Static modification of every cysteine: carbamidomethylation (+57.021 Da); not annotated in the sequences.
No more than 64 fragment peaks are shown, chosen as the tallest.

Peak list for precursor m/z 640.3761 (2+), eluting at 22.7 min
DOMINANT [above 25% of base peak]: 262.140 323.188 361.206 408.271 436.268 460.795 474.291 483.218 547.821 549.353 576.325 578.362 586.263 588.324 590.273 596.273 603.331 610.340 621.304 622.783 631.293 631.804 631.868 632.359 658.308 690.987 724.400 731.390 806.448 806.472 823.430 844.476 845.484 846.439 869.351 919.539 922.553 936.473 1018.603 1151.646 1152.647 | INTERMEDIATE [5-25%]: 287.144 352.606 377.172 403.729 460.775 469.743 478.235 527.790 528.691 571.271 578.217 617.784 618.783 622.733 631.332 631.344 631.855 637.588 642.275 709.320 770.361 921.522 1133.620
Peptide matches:
1. KGHLIQEIVDK (confidence 65%)
2. KGHIIQEIVDK (confidence 35%)
Leucine and isoleucine cannot be told apart here.
Precursor neutral mass: 1278.738 Da
Interpreted peaks, taking the likeliest candidate:
* 262.140 = y_2
* 323.188 = b_3
* 361.206 = y_3
* 403.729 = b_7^2+
* 408.271 = a_4
* 436.268 = b_4
* 474.291 = y_4
* 547.821 = y_9^2+
* 549.353 = b_5
* 576.325 = y_10^2+
* 603.331 = y_5
* 631.855 = parent-17^2+
* 731.390 = y_6
* 806.448 = b_7
* 844.476 = y_7
* 919.539 = b_8
* 1018.603 = b_9
* 1133.620 = b_10
* 1151.646 = y_10
* 1152.647 = y_10 13C

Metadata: Species of origin: Adineta vaga. Experimental condition: material: whole animal soluble protein extract. Digestion protease: trypsin. These spectra were measured on timsTOF Pro.